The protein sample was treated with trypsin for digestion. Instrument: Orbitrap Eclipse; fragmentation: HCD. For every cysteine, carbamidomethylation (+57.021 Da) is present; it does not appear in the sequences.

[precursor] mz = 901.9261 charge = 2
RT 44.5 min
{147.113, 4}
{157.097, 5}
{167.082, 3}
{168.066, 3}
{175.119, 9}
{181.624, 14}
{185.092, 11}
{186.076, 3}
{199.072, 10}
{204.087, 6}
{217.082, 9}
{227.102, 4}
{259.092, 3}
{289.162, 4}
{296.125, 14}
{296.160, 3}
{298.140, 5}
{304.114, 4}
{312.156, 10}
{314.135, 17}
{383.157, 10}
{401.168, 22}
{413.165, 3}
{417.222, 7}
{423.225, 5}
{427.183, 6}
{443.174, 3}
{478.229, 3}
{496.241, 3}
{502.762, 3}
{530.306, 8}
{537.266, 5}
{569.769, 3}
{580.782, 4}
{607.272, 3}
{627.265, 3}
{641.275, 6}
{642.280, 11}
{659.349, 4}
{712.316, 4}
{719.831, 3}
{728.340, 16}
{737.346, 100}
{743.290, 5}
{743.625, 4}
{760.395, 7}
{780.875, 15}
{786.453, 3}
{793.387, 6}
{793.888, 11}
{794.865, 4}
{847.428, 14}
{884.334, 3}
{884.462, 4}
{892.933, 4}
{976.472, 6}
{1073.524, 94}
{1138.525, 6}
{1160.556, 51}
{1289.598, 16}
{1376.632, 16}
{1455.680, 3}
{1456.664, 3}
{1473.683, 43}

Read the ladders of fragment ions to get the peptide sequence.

The precursor at m/z 901.9261, charge 2+, has a neutral mass of 1801.838 Da.

y ladder, read from the C-terminal end, beginning with water plus a proton (19.018):
y1 175.119: +156.101 = R
y2 289.162: +114.043 = N
y3 417.222: +128.060 = Q
y4 530.306: +113.084 = L/I
y5 659.349: +129.043 = E
y6 760.395: +101.046 = T
y7 847.428: +87.033 = S
y8 976.472: +129.044 = E
y9 1073.524: +97.052 = P
y10 1160.556: +87.032 = S
y11 1289.598: +129.042 = E
y12 1376.632: +87.034 = S
y13 1473.683: +97.051 = P
Step from the final y ion to the whole peptide (MH+): 329.16 = a gap, left open

Partial sequence: [329.16]PSESPESTELQNR. Any L could be I.

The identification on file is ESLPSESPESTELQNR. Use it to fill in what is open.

- ESL: calculated 329.159, observed 329.16
The peptide's calculated mass is 1801.833 Da.

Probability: 0.99
Fragment annotation:
  175.119 y1
  289.162 y2
  417.222 y3
  530.306 y4
  659.349 y5
  760.395 y6
  847.428 y7
  976.472 y8
  1073.524 y9
  537.266 y9++
  1160.556 y10
  580.782 y10++
  1289.598 y11
  1376.632 y12
  1473.683 y13
  737.346 y13++
  793.888 y14++
  217.082 b2
  1455.680 y13-H2O
  1456.664 y13-NH3
  728.340 y13-H2O++
  199.072 b2-H2O
  312.156 b3-H2O
  496.241 b5-H2O
  712.316 b7-H2O
  157.097 int PS-CO
  167.082 int PS-H2O
  185.092 int PS
  227.102 int PE
  296.125 int PSE-H2O
  304.114 int SES
  314.135 int PSE
  401.168 int PSES
  627.265 int PSESPE